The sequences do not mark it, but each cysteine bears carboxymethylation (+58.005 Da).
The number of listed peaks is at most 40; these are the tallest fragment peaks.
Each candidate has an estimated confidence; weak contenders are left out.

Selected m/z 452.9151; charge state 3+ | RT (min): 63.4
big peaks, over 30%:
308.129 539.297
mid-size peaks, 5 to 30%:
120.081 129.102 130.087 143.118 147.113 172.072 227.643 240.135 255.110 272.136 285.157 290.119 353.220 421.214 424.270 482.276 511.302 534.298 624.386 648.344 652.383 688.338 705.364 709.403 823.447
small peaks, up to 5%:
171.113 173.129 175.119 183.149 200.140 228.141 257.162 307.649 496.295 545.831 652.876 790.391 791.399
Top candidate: DRPLGLGNLICK, almost certain
Modifications: only the fixed ones | Chemical formula: C58H101N17O18S | Error: +0.3 ppm | Explained intensity: 82% | Cleavages seen: 9 of 11 | Protein's organism: Mus musculus | Neutral mass: 1355.723 Da | Order not fixed by the main ion series: D1-R2, P3-L4
Assignments: 129.102 (y1-H2O); 130.087 (y1-NH3); 143.118 (internal-LG-CO); 147.113 (y1); 171.113 (internal-LG); 172.072 (internal-GN); 255.110 (b2-NH3); 272.136 (b2); 285.157 (internal-LGN); 290.119 (y2-H2O); 308.129 (y2); 421.214 (y3); 424.270 (internal-RPLG); 482.276 (b4); 511.302 (a5); 534.298 (y4); 539.297 (b5); 624.386 (a6); 648.344 (y5); 652.383 (b6); 688.338 (y6-NH3); 705.364 (y6); 709.403 (b7); 823.447 (b8)

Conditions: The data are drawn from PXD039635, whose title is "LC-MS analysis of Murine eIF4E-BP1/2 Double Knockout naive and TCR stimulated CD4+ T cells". The sample derives from Mus musculus. The sample: material: CD4+ T cells. Enzymatic digestion was performed using trypsin. Data acquired on Orbitrap Fusion.